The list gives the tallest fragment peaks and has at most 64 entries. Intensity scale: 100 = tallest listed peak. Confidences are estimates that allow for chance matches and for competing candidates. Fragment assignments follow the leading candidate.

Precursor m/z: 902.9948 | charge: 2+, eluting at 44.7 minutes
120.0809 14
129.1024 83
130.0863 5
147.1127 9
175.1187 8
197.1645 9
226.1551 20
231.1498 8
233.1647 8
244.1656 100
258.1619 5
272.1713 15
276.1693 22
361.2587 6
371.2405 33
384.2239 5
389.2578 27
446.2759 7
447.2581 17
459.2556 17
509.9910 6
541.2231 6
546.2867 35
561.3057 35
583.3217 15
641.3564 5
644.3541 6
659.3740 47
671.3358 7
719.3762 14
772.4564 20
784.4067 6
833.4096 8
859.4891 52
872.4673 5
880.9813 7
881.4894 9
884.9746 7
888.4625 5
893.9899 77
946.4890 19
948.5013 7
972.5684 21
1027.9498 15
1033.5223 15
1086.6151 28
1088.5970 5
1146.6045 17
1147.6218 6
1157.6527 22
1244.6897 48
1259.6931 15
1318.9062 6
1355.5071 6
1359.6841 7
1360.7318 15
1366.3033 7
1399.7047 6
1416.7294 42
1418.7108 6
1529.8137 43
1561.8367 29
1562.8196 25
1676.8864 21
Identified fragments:
y1 147.1127
y2 244.1656
y5 459.2556
y6 546.2867
y7 659.3740
y8 772.4564
y9 859.4891
y10 972.5684
y11 1086.6151
y12 1157.6527
y13 1244.6897
y15 1416.7294
y16 1529.8137
y17 1676.8864
b2 276.1693
b3 389.2578
b4 446.2759
b5 561.3057
b7 719.3762
b8 833.4096
b9 946.4890
b10 1033.5223
b11 1146.6045
b12 1259.6931
b16 1561.8367
y1-H2O 129.1024
y1-NH3 130.0863
y2-H2O 226.1551
y4-H2O 384.2239
y7-H2O 641.3564
y15-NH3 1399.7047
b2-H2O 258.1619
b3-H2O 371.2405
a3 361.2587
prec-H2O(2+) 893.9899
imm(F) 120.0809
Ranked matches:
1) KFLGDSANLSILSGGTPK	99%
PTMs: none | Elemental formula: C80H133N21O26 | Matched intensity: 80% | Bond coverage: 15 of 17 | Species: Homo sapiens | Precursor neutral mass: 1803.975 Da | Order not shown by the fragments: G14-T16

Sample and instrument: Material from Homo sapiens was analysed. Precursor fragmentation: HCD.